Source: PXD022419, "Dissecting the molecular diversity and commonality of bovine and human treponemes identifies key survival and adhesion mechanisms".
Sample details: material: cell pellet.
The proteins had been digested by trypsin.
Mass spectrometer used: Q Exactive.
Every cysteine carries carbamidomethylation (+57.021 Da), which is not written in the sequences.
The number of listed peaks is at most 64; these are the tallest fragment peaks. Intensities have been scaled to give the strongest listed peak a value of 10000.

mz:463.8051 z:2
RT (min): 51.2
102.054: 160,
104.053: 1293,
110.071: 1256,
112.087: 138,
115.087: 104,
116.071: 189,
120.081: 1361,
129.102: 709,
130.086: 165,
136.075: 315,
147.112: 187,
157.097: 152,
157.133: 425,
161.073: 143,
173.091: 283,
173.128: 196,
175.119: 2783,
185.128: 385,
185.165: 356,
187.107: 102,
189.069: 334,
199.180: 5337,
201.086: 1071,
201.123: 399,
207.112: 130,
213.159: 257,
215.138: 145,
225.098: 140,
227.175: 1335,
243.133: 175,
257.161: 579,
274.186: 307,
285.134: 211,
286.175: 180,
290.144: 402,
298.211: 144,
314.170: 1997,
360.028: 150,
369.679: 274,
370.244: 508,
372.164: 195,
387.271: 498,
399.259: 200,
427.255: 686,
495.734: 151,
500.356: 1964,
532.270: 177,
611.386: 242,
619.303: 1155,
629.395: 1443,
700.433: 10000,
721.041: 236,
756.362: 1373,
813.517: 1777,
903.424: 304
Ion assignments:
175.119 y1 +R
274.186 y2 +V
387.271 y3 +I
500.356 y4 +I
629.395 y5 +E
700.433 y6 +A
813.517 y7 +I
227.175 b2 +II
298.211 b3 +A
427.255 b4 +E
257.161 y2-NH3
370.244 y3-NH3
611.386 y5-H2O
199.180 a2
399.259 a4
157.133 internal IA-CO
173.091 internal AE-CO
185.128 internal IA
185.165 internal IV-CO
201.086 internal AE
213.159 internal IV
215.138 internal EI-CO
243.133 internal EI
314.170 internal IAE
102.054 imm(E)
112.087 imm(R-NH3)
Possible identities:
  IIAEIIVR	strong
Mods: none; Formula: C43H79N11O11; Theoretical neutral mass: 925.5961 Da; Mass error: -0.4 ppm; Bonds covered: 7 of 7; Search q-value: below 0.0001; Order not shown by the fragments: none
Apparently also in the isolation window: MGVISFHSLEDR, 3+, precursor 464.23. Ions: b2 189.069, y2 290.144, y4 532.270, y5 619.303, y6 756.362, y7 903.424